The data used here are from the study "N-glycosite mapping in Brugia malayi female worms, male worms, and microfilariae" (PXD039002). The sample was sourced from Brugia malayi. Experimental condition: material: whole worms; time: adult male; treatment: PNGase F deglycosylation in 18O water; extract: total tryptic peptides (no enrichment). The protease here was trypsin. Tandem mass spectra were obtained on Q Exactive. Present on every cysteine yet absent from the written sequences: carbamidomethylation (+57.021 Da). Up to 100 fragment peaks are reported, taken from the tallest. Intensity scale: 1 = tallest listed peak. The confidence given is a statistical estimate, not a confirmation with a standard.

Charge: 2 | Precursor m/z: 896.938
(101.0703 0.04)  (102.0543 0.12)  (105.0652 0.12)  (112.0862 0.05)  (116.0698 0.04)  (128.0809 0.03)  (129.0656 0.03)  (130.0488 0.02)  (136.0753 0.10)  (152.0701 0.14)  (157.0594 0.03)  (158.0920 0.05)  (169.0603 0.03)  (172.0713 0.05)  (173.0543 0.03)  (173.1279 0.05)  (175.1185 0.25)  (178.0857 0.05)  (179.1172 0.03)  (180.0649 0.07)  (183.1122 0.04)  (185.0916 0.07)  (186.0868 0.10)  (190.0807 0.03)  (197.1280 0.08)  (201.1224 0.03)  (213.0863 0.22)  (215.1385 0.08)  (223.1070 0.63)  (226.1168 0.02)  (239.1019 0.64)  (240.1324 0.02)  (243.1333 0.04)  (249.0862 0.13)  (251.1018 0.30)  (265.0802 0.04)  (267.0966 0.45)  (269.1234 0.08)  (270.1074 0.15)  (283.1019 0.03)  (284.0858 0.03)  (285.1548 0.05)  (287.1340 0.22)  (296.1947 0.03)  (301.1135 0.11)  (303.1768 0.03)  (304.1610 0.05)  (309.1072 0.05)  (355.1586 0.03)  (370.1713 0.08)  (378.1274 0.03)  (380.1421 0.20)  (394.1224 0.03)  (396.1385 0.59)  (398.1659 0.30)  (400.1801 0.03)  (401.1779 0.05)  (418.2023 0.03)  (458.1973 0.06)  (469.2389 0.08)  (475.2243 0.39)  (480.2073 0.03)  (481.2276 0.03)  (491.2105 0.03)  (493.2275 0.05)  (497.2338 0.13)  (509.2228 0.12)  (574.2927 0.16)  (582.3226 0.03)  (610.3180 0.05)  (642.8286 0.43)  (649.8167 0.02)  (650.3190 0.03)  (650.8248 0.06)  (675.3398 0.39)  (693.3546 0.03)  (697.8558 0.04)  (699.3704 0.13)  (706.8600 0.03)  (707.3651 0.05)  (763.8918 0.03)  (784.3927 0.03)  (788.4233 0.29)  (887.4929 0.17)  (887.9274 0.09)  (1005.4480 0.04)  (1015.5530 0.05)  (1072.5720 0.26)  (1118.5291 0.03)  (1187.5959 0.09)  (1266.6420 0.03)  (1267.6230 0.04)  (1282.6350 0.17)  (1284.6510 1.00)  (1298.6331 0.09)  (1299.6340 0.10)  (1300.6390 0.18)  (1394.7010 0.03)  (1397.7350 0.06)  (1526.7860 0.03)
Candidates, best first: no reliable match